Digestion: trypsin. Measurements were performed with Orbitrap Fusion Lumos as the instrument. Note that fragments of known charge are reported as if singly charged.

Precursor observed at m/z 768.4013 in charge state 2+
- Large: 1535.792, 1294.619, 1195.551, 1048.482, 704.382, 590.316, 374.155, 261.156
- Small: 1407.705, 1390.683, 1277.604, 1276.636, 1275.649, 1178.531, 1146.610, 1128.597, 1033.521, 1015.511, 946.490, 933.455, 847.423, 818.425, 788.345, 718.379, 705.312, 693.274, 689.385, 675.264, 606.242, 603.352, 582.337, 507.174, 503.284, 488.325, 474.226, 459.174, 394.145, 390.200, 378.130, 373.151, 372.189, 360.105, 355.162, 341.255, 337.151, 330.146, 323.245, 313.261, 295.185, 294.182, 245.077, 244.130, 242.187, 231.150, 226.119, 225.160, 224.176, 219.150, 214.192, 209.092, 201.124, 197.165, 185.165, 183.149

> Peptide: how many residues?
It contains 13 residues.

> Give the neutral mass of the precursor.
The calculation (m/z − 1.00728) × 2 returns 1534.788 Da.

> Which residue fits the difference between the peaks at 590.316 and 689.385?
The peaks are 99.069 apart, matching valine (V) with residue mass 99.068.

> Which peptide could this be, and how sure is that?
KIVFDDEVSIENK
Match probability: 99%

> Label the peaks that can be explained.
1535.79 → precursor
1294.62 → y11
1195.55 → y10
261.16 → y2
590.32 → y5
1048.48 → y9
1407.71 → y12
933.46 → y8
372.19 → y3-H2O
390.20 → y3
341.26 → b3
946.49 → b8
323.25 → b3-H2O
1015.51 → b9-H2O
1033.52 → b9
689.39 → y6
818.43 → y7
503.28 → y4
847.42 → b7
242.19 → b2
507.17 → internal-FDDE
244.13 → y2-NH3
313.26 → a3
214.19 → a2
603.35 → b5
459.17 → internal-DDEV
1146.61 → b10
224.18 → b2-H2O
1128.60 → b10-H2O
1275.65 → b11
1178.53 → y10-NH3
360.11 → internal-DDE
245.08 → internal-DE
378.13 → internal-FDD
718.38 → b6
488.33 → b4
225.16 → b2-NH3
1277.60 → y11-NH3
201.12 → internal-SI
1390.68 → y12-NH3

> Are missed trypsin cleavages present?
The sequence shows 1: after K1.

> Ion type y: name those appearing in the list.
y2, y3, y4, y5, y6, y7, y8, y9, y10, y11 and y12.